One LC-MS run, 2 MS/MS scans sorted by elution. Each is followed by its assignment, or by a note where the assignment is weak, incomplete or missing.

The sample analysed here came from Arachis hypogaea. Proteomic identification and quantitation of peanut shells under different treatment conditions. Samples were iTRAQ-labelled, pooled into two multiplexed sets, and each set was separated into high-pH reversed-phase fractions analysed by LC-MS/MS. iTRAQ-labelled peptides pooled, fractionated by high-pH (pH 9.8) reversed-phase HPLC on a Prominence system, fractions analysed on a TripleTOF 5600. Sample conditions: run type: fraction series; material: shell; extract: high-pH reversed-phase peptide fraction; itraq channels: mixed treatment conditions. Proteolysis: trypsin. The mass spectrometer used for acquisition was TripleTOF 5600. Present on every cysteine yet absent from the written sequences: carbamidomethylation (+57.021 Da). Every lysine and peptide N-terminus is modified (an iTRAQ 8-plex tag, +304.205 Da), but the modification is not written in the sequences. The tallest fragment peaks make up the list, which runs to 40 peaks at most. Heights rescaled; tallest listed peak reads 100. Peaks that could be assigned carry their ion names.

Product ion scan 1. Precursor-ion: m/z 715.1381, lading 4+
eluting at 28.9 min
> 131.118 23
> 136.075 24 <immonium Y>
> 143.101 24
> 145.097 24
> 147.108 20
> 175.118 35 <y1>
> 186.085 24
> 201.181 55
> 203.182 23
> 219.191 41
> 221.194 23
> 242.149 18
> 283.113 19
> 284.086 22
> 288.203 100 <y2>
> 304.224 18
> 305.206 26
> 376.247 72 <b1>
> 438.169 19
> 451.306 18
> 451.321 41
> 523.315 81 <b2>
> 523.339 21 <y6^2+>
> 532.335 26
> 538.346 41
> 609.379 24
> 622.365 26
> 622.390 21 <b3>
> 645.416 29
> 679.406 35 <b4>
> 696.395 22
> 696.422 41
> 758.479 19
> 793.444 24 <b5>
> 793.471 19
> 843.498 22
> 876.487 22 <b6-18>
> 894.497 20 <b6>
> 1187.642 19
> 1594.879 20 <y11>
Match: AFVGNTIGQAN(+0.98)GVYDKPLDLR
Conf.: likely
Other candidates: AFVGNTIGQANGVYDKPLDLR at M+1, unlikely

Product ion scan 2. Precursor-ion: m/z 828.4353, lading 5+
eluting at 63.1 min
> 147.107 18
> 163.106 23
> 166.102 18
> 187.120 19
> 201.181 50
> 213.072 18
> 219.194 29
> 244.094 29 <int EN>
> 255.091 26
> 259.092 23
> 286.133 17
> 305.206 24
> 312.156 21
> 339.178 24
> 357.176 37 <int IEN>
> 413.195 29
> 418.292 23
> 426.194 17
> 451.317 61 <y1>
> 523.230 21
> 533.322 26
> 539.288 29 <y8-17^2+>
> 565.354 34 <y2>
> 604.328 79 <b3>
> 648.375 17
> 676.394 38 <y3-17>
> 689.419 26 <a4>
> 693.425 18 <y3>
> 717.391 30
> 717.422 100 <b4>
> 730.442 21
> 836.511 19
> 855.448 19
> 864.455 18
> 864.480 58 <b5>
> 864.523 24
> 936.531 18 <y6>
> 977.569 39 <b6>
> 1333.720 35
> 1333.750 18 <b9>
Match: GQNIFIENLSLDGALIIDAVDNAEVNASGSVQNK at M+1
Conf.: possible
Other candidates: GQNIFIENLSLDGALIIDAVDN(+0.98)AEVNASGSVQNK, unlikely; GQNIFIENLSLDGALIIDAVDNAEVN(+0.98)ASGSVQNK, unlikely